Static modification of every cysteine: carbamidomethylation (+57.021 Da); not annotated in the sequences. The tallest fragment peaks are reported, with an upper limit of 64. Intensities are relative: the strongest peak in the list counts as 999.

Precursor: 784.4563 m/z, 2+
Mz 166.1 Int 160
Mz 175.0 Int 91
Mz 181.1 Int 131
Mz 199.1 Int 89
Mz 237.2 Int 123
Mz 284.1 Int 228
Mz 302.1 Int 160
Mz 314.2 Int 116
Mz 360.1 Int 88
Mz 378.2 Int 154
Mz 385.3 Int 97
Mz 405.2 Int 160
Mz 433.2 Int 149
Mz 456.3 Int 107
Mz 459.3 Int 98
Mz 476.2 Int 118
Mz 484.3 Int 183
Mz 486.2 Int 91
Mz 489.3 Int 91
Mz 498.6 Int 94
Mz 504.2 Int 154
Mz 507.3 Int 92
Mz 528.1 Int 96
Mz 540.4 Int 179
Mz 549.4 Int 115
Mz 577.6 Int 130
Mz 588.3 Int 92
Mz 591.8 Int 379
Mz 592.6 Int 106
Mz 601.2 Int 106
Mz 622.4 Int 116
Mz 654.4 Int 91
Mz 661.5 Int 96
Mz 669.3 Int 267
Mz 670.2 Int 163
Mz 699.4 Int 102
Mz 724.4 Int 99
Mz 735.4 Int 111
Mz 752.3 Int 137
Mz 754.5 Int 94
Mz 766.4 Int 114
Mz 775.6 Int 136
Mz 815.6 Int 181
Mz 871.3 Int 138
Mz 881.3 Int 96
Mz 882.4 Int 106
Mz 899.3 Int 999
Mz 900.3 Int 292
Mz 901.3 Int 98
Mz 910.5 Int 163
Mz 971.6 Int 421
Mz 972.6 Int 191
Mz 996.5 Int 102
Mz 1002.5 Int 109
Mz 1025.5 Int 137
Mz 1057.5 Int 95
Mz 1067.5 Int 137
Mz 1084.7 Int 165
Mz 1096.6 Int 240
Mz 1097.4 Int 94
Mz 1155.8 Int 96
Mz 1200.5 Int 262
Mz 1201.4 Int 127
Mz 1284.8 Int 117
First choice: AVIEAIGVVQEIAGAK
Conf.: 99%
Calculated monoisotopic mass: 1566.8981 Da | Error: -0.0 ppm | Matched intensity: 22% | Backbone bonds with an ion: 8 of 15 | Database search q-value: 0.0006
Marked peaks: 971.6 y10, 284.1 b3, 972.6 y10 isotope, 484.3 b5, 815.6 y8, 1084.7 y11, 775.6 precursor-H2O++, 1284.8 y13, 456.3 a5, 459.3 y5, 385.3 a4, 1155.8 y12, 588.3 y6, 654.4 b7

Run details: Experimental condition: organism: enrichment culture (Acetobacterium wieringae and Comamonas sp.); material: cells; medium: H2/bicarbonate minimal medium; treatment: isoprene; time: 10 days. The proteins had been digested by trypsin. For these measurements the instrument was Orbitrap Fusion Lumos and fragmentation was done by HCD. Fragment m/z values are accurate only to about 0.5.